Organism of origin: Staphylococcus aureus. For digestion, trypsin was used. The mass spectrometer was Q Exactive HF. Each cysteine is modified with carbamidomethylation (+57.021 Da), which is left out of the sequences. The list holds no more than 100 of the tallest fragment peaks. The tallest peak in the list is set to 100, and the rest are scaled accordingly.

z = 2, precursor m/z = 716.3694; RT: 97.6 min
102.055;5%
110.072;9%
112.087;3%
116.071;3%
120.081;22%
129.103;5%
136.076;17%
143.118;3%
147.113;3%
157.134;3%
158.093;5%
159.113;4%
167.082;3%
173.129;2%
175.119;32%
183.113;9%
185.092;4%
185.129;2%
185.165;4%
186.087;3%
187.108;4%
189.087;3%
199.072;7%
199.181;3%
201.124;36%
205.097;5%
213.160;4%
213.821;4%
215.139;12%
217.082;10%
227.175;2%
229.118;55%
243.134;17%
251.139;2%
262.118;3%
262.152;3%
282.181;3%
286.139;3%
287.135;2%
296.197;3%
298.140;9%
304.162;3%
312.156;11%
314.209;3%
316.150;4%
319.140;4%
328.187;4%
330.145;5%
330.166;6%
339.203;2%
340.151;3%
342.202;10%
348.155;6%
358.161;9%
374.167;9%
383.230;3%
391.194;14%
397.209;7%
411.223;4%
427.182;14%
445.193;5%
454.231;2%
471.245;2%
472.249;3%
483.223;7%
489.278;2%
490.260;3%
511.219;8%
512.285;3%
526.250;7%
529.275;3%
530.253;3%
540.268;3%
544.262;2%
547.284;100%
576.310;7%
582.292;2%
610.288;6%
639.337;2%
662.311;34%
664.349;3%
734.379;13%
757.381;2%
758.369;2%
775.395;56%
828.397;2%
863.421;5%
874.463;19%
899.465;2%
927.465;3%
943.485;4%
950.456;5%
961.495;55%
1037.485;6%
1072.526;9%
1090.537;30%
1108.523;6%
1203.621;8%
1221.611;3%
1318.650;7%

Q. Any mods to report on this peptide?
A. The answer is no.

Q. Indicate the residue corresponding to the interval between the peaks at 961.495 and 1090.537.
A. Observed difference: 129.042. Matching residue: glutamate (E). Residue mass: 129.043.

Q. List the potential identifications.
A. IDIESVLDGVSER - 0.99

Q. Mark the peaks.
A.
102.055 → immonium E
112.087 → immonium R-NH3
158.093 → y1-NH3
159.113 → internal SV-CO
175.119 → y1
185.165 → internal VL-CO
187.108 → internal SV
189.087 → internal ES-CO
199.072 → internal ES-H2O
201.124 → a2
213.160 → internal VL
215.139 → internal IE-CO
217.082 → internal ES
229.118 → b2
243.134 → internal IE
286.139 → internal LDG
287.135 → y2-NH3
298.140 → internal ESV-H2O
304.162 → y2
312.156 → internal IES-H2O
314.209 → a3
316.150 → internal ESV
328.187 → internal VLD
330.166 → internal IES
340.151 → internal DIE-H2O
342.202 → b3
358.161 → internal DIE
374.167 → y3-NH3
391.194 → y3
445.193 → internal DIES
471.245 → b4
472.249 → y4-H2O
490.260 → y4
529.275 → y5-H2O
530.253 → y5-NH3
540.268 → b5-H2O
547.284 → y5
639.337 → b6-H2O
662.311 → y6
757.381 → y7-H2O
758.369 → y7-NH3
775.395 → y7
874.463 → y8
943.485 → y9-H2O
961.495 → y9
1072.526 → y10-H2O
1090.537 → y10
1203.621 → y11
1318.650 → y12
Looks chimeric with: FGIPSYYVIASSEASSNLSR [z=3] - b2 205.097, y2 262.152, y4 489.278, y5 576.310, y7 734.379, b7 828.397, y8 863.421, b8 927.465, y9 950.456, y10 1037.485, y11 1108.523, y12 1221.611